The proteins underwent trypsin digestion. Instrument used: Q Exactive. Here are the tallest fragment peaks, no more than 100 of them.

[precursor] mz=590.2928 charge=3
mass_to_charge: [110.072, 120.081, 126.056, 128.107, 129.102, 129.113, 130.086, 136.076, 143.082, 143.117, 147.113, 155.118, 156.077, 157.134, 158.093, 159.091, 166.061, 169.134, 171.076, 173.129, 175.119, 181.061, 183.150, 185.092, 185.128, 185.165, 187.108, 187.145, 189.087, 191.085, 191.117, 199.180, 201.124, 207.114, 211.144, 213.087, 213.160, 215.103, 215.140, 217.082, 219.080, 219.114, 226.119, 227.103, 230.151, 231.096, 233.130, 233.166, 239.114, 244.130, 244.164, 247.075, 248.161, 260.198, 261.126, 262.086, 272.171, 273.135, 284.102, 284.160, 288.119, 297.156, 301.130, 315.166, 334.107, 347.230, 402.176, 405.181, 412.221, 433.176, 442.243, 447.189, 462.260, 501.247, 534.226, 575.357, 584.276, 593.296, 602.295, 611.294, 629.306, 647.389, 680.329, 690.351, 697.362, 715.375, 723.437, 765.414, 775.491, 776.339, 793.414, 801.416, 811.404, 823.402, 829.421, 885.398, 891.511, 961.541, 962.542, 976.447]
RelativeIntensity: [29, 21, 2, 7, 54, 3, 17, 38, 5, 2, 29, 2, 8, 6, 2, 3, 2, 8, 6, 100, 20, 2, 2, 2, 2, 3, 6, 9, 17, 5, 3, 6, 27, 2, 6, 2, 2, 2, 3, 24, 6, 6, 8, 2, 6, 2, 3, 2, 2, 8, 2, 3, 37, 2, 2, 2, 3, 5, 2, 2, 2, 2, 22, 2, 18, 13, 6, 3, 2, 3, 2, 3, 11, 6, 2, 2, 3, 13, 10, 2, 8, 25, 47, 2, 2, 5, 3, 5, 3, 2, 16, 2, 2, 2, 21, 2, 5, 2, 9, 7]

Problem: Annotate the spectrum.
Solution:
- 147.113: y1
- 248.161: y2
- 347.230: y3
- 462.260: y4
- 593.296: y5
- 297.156: y5²⁺
- 680.329: y6
- 793.414: y7
- 201.124: b2
- 501.247: b4
- 602.295: b5
- 715.375: b6
- 829.421: b7
- 976.447: b8
- 129.102: y1-H2O
- 130.086: y1-NH3
- 230.151: y2-H2O
- 697.362: b6-H2O
- 811.404: b7-H2O
- 173.129: a2
- 187.108: int DV-CO
- 187.145: int TL-CO
- 191.085: int SM-CO
- 215.103: int DV
- 215.140: int TL
- 219.080: int SM
- 239.114: int HT
- 247.075: int MD
- 261.126: int M[Oxidation]L
- 262.086: int NM[Oxidation]
- 273.135: int YH-CO
- 301.130: int YH
- 334.107: int SMD
- 402.176: int YHT
- 433.176: int SMDV
- 447.189: int LSMD
- 110.072: immonium H
- 136.076: immonium Y

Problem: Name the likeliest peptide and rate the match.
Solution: SIYHTLNM[Oxidation]LSMDVTK
Confidence in the match: 99%

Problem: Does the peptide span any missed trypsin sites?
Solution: No missed cleavages.